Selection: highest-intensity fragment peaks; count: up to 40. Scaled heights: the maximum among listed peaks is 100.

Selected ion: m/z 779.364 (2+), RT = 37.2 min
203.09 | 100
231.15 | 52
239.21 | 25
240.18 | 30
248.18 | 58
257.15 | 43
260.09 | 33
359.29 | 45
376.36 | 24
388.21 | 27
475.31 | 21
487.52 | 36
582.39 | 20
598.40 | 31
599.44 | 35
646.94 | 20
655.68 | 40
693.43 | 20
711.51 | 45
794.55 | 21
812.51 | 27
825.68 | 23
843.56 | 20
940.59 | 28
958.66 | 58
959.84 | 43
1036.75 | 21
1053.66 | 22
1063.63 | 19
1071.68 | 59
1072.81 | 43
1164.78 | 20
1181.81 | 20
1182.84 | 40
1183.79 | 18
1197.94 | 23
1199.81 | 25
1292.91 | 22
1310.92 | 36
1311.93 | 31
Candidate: VMQQIDEDHTLTQ
Assignment confidence: 0.99
Matched intensity: 60% | Bond coverage: 8 of 12 | Termini: one end was not made by the enzyme | Order not fixed by the main ion series: V1-M2, E7-D8, H9-T10, T12-Q13
Fragment ions:
203.09  a(2)
1071.68  y(9)
248.18  y(2)
958.66  y(8)
231.15  b(2)
359.29  b(3)
959.84  y(8) 13C
1072.81  y(9) 13C
487.52  b(4)
1310.92  b(11)
599.44  y(5)
1311.93  b(11) 13C
940.59  y(8)-H2O
1199.81  y(10)
1197.94  b(10)
825.68  y(7)-H2O
1292.91  b(11)-H2O
1053.66  y(9)-H2O
843.56  y(7)
582.39  b(5)-H2O or y(5)-NH3
1181.81  y(10)-H2O

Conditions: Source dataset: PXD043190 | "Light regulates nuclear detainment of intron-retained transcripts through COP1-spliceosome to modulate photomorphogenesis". The specimen is from Arabidopsis thaliana. Experimental condition: genotype: DCS4 overexpression (Flag tag); treatment: immunoprecipitation bait DCS4 (Flag tag). Peptides were produced with trypsin as the protease. Instrument and fragmentation method: Orbitrap Fusion, HCD. Fragment masses are of low resolution, good to about 0.5 m/z.